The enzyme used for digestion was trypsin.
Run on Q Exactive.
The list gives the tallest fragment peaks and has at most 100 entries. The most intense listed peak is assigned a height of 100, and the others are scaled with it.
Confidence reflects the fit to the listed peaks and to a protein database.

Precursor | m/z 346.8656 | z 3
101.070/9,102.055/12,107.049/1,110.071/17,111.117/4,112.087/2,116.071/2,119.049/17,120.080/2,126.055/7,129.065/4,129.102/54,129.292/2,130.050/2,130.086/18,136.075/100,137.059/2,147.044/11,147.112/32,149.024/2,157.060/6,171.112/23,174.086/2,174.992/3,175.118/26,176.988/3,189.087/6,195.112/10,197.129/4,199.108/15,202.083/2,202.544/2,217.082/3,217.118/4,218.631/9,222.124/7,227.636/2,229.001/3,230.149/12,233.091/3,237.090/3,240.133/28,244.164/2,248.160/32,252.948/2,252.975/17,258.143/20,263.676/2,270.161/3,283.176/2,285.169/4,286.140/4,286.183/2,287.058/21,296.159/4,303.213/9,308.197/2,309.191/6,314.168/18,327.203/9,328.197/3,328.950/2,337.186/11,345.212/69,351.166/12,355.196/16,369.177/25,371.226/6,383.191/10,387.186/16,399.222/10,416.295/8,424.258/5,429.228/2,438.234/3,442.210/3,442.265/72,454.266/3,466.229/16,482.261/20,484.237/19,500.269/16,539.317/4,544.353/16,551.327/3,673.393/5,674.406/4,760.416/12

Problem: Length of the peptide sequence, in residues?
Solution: The peptide has 9 residues.

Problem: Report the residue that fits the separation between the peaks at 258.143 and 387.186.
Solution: The separation is 129.043, consistent with glutamate (E) at residue mass 129.043.

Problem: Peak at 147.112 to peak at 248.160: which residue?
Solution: The residue mass of threonine (T) is 101.048, which matches the gap of 101.048.

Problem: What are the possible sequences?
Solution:
1. EKELPPPTK (prob. 0.99)

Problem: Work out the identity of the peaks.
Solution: a1 102.055; y2-NH3++ 116.071; y1-H2O 129.102; y1-NH3 130.086; y1 147.112; a2 230.149; b2-H2O 240.133; y2 248.160; b2 258.143; y5++ 270.161; int(PPT) 296.159; int(LPP) 308.197; y3-H2O 327.203; y3 345.212; b3-H2O 369.177; int(KEL) 371.226; b3 387.186; y4-H2O 424.258; y4 442.265; b4-H2O 482.261; b4 500.269; y5 539.317

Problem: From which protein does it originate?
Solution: Peptidyl-prolyl cis-trans isomerase (HMPREF9195_00806, A0AA87TFA8, Treponema medium), residues 47 to 55.